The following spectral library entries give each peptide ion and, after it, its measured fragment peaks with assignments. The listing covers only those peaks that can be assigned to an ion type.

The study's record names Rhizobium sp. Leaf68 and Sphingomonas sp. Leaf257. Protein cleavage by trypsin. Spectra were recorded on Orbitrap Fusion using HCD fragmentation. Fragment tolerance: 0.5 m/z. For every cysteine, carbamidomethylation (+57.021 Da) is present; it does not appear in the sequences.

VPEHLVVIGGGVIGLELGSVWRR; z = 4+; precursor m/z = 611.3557
ion at 778.65, 999 <y15^2>
ion at 643.59, 452 <y11^2>
ion at 586.86, 236 <y10^2>
ion at 835.23, 218 <y16^2>
ion at 675.39, 192 <b6>
ion at 774.51, 183 <b7>
ion at 749.96, 136 <y14^2>
ion at 576.34, 123 <b5>
ion at 703.40, 86 <y5>
ion at 884.84, 84 <y17^2>
ion at 175.16, 73 <y1>
ion at 676.38, 70 <b6 iso1>
ion at 775.50, 55 <b7 iso1>
ion at 693.13, 39 <y12^2>
ion at 743.38, 38 <y6-NH3>
ion at 577.38, 38 <b5 iso1>
ion at 387.76, 36 <b7^2>
ion at 548.36, 34 <a5>
ion at 499.29, 33 <y3-H2O>
ion at 159.09, 29 <imm(W)>
ion at 1058.59, 25 <b11>
ion at 856.51, 24 <y7-NH3>
P(correct): 99%

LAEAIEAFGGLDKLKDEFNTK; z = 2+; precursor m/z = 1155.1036
ion at 385.26, 999 <b4>
ion at 185.10, 640 <b2>
ion at 314.20, 581 <b3>
ion at 638.29, 571 <y5>
ion at 881.35, 518 <y7>
ion at 753.47, 461 <y6>
ion at 906.69, 434 <y16^2>
ion at 963.38, 420 <y17^2>
ion at 470.26, 357 <a5>
ion at 627.31, 349 <b6>
ion at 362.21, 341 <y3>
ion at 509.31, 334 <y4>
ion at 599.37, 330 <a6>
ion at 842.37, 316 <y15^2>
ion at 1082.21, 265 <b20^2>
ion at 845.41, 252 <b8>
ion at 1146.32, 224 <parent-H2O^2>
ion at 357.18, 222 <a4>
ion at 1063.21, 217 <y19^2>
ion at 994.51, 215 <y8>
ion at 827.44, 204 <b8-H2O>
ion at 754.35, 203 <y6 iso1>
ion at 296.15, 196 <b3-H2O>
ion at 157.15, 194 <a2>
P(correct): 99%